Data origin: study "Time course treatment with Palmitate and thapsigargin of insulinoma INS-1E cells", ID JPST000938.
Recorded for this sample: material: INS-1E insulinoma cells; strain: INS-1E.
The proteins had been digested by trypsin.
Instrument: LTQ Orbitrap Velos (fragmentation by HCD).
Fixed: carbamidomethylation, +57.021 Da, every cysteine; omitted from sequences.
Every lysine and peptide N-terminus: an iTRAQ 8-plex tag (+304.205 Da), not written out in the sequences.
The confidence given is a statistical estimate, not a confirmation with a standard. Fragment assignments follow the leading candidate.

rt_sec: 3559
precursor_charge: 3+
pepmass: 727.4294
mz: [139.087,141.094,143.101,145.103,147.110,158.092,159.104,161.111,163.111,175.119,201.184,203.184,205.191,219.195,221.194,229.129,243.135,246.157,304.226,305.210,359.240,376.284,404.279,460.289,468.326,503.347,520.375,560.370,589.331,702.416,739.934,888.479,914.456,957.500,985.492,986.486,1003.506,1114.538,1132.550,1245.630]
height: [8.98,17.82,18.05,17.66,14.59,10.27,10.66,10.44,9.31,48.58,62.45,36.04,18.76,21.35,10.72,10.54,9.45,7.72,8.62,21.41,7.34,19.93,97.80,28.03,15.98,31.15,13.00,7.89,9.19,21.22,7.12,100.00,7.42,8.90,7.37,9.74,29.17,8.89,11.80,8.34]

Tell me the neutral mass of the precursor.
From (m/z − 1.00728) × 3 we get 2179.266 Da.

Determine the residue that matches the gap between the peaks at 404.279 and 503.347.
The distance between the peaks is 99.068, which fits the residue mass of valine (V), 99.068.

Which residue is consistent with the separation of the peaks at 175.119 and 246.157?
The peaks are 71.038 apart, matching alanine (A) with residue mass 71.037.

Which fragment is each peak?
888.479 → y8
404.279 → b1
175.119 → y1
503.347 → b2
1003.506 → y9
460.289 → y4
305.210 → tag ion
702.416 → y6
376.284 → a1
468.326 → b3^2
1132.550 → y10
229.129 → y2-NH3
158.092 → y1-NH3
986.486 → y9-NH3
243.135 → internal-LE
589.331 → y5
1114.538 → y10-H2O
1245.630 → y11
246.157 → y2
985.492 → y9-H2O
359.240 → y3
739.934 → b8^2

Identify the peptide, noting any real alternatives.
VVKLEN(deam)GEIETIAR 0.99